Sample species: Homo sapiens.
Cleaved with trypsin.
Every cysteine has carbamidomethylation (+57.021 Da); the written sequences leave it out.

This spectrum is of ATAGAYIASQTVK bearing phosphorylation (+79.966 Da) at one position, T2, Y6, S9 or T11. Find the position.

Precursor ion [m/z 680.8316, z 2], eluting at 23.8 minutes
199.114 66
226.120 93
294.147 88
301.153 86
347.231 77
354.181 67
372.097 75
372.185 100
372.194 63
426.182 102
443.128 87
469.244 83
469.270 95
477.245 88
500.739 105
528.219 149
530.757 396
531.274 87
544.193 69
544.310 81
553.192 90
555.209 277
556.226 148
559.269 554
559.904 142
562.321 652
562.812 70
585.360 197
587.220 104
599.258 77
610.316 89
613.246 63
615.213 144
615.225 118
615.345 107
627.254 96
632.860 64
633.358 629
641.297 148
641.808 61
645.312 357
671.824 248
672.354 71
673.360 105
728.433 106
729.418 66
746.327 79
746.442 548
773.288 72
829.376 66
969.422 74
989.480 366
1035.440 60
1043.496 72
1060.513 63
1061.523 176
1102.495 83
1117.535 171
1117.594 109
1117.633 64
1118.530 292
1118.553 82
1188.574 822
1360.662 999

Modified at Y6: ATAGAY(+79.97)IASQTVK. Y6 fits y5 at 562.321, y6 at 633.358 and y7 at 746.442; the alternative, S9, fails to. For y9^2 at 530.757, y10^2 at 559.269 and y11 at 1188.574, Y6 gives a match and placement on T2 gives none. The ions y5 at 562.321, y6 at 633.358 and y7 at 746.442 fit Y6 and not T11.

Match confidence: confident
Peak identities: b3-18 = 226.120, b4 = 301.153, y3 = 347.231, b5-18 = 354.181, internal-GAY(+79.97) = 372.097, b5 = 372.185, y9^2 = 530.757, y5-18 = 544.310, y10^2 = 559.269, y5 = 562.321, a6 = 587.220, b6 = 615.213, y6-18 = 615.345, y6 = 633.358, y12^2 = 645.312, prec-18^2 = 671.824, y7-18 = 728.433, y7-17 = 729.418, y7 = 746.442, y8 = 989.480, y9-17 = 1043.496, y9 = 1060.513, y10 = 1117.535, y11 = 1188.574, prec = 1360.662